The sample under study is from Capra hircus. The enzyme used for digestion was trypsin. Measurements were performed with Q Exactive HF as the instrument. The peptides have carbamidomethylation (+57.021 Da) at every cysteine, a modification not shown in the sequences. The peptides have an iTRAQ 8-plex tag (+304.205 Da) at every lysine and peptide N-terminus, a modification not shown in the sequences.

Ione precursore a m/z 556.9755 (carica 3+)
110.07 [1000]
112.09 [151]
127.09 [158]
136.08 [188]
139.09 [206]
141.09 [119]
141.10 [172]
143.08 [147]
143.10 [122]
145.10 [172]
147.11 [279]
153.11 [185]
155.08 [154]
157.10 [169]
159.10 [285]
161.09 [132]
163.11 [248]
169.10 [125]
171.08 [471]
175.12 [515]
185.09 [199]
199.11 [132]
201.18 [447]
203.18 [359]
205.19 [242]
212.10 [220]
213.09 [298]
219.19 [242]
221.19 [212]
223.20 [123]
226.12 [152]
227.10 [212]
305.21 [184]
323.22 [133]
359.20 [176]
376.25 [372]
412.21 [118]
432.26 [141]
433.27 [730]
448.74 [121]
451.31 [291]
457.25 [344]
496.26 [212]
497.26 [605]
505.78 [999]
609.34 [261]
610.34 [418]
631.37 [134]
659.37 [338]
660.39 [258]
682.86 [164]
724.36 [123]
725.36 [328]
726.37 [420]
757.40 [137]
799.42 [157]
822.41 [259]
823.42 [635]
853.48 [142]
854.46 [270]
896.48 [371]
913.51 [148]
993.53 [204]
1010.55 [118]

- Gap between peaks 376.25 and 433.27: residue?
  The gap equals 57.02 and corresponds to glycine (G), which has a residue mass of 57.02.

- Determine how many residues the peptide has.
  Residues: 13.

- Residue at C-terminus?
  R, arginine.

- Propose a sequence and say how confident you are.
  AGPEPPAMVRPSR (prob. 0.99)

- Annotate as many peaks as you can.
  - 175.12: y1 +R
- 359.20: y3 +PS
- 913.51: y8
- 457.25: y8²⁺
- 1010.55: y9 +P
- 505.78: y9²⁺
- 376.25: b1 +A
- 433.27: b2 +G
- 659.37: b4 +PE
- 853.48: b6 +PP
- 799.42: y7-NH3
- 896.48: y8-NH3
- 448.74: y8-NH3²⁺
- 993.53: y9-NH3
- 497.26: y9-NH3²⁺
- 631.37: a4
- 496.26: internal-PPAMV
- 112.09: R-NH3 immonium
- 305.21: whole tag